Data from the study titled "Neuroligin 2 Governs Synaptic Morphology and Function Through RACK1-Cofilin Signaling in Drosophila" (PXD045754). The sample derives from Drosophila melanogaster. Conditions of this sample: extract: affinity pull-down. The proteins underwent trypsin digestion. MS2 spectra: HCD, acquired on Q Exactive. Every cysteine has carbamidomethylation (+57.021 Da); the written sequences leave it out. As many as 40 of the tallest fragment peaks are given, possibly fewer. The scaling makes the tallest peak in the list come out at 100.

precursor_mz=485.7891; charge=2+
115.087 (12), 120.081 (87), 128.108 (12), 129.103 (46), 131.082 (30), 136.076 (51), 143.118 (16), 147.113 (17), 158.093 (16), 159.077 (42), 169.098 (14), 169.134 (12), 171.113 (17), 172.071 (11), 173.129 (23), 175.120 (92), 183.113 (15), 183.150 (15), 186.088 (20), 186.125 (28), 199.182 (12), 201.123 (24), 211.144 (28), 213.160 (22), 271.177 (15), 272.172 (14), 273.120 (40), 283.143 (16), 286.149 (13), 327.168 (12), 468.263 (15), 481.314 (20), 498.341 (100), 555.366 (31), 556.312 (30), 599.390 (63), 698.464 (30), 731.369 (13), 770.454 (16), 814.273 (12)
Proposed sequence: TGNVTPLIR (confidence 99%)
PTMs: none | Monoisotopic mass: 969.5607 Da | Mass error: +3.0 ppm | Explained intensity: 51% | Protein's organism: Drosophila melanogaster | Stretches of unproven order: T1-G2, P6-I8
Peak assignments: a2 (131.082), y1-NH3 (158.093), b2 (159.077), int(GN) (172.071), int(VT-CO) (173.129), y1 (175.120), int(VT-H2O) (183.113), int(PL-CO) (183.150), int(VT) (201.123), int(PL) (211.144), y2-NH3 (271.177), b3 (273.120), y4-NH3 (481.314), y4 (498.341), y5 (599.390), y6 (698.464)